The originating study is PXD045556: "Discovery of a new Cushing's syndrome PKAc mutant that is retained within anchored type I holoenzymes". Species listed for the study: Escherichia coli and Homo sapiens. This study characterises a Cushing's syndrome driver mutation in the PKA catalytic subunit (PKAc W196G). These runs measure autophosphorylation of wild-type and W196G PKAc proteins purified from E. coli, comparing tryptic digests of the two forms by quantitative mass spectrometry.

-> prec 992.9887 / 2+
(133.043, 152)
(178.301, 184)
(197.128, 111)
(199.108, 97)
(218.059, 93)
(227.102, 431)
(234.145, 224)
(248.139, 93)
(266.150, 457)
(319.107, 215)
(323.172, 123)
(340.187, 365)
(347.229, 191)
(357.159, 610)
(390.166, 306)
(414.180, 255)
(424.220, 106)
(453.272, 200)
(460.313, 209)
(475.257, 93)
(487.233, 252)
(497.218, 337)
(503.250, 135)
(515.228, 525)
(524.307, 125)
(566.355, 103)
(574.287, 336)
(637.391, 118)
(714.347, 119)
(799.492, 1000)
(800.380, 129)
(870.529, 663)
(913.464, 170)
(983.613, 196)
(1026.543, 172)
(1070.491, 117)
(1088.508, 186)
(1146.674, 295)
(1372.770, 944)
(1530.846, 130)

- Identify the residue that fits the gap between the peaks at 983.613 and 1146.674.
  It works out to 163.061, which fits tyrosine (Y) (residue mass 163.063).

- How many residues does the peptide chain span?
  It has 17 residues.

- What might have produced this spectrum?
  1. T(ph)LC(cam)GTPEYLAPEIILSK (99%)

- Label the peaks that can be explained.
  133.043 = immonium C(cam), 197.128 = b2-H3PO4, 199.108 = internal TP, 218.059 = internal C(cam)G, 227.102 = internal PE, 234.145 = y2, 319.107 = internal C(cam)GT, 340.187 = internal PEI, 347.229 = y3, 357.159 = b3-H3PO4, 390.166 = internal PEY, 414.180 = b4-H3PO4, 453.272 = internal PEII, 460.313 = y4, 503.250 = internal PEYL, 515.228 = b5-H3PO4, 566.355 = internal PEIIL, 574.287 = internal PEYLA, 799.492 = y7, 870.529 = y8, 983.613 = y9, 1088.508 = b10-H3PO4, 1146.674 = y10, 1372.770 = y12, 1530.846 = y14